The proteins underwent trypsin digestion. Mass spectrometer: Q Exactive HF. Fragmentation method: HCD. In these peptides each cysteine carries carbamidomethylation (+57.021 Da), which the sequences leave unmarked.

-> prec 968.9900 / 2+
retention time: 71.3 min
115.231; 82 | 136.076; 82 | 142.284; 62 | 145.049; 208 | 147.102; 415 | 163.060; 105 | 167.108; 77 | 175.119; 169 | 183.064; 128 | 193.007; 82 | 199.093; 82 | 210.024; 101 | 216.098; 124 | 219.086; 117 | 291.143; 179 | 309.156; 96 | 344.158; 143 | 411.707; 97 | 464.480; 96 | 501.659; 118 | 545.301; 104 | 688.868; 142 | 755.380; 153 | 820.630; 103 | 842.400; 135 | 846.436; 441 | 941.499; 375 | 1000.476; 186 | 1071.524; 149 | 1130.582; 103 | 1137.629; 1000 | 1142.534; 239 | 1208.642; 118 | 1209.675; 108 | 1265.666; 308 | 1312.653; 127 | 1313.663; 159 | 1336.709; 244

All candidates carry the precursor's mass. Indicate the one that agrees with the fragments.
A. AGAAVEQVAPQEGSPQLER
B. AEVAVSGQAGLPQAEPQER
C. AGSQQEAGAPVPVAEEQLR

AGSQQEAGAPVPVAEEQLR, candidate C.

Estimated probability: 0.99
Assignments: 175.119 y_1 | 545.301 y_4 | 941.499 y_8 | 1137.629 y_10 | 1208.642 y_11 | 1265.666 y_12 | 1336.709 y_13 | 216.098 b_3 | 344.158 b_4